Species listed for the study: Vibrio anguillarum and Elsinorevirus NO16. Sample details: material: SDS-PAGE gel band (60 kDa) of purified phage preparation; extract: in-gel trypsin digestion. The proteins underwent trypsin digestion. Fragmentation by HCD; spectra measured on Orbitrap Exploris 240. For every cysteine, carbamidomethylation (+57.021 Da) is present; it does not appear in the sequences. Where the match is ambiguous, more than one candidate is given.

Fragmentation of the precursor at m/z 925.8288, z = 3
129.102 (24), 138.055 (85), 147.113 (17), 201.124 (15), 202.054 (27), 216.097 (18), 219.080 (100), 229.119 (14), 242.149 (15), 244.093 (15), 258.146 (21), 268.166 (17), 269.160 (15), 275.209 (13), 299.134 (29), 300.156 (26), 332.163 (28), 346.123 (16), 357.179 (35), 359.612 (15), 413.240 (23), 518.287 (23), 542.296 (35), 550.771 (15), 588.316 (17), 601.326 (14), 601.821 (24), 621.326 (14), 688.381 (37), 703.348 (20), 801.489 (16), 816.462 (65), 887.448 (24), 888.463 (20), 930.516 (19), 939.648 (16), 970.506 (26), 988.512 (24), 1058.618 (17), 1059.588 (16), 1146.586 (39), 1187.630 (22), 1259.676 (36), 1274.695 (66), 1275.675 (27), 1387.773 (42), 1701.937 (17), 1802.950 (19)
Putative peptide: KAM[+15.9949]LQDIATLTGGTVISEEIGLELEK
Reliability: probable
Modified residues: oxidation on M3
Chemical formula: C120H207N29O43S
Calculated monoisotopic mass: 2774.4623 Da
Precursor error: +0.8 ppm
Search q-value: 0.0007
Stretches of unproven order: K1-Q5, I7-A8, L10-T11, G13-I16, S17-E18, E19-I20, G21-L22, E23-E25
Marked peaks: 129.102 [y1-H2O], 147.113 [y1], 216.097 [int. TGG], 258.146 [y2-H2O], 300.156 [int. DIA], 332.163 [int. AM[+15.9949]L], 346.123 [int. SEE], 357.179 [int. LQD], 413.240 [int. EIGL], 518.287 [y4], 542.296 [b10-H2O++], 588.316 [b5], 601.821 [b11++], 621.326 [b12-H2O++], 688.381 [y6], 703.348 [b6], 887.448 [b8], 930.516 [y8], 970.506 [b9-H2O], 988.512 [b9], 1146.586 [y10], 1259.676 [b12]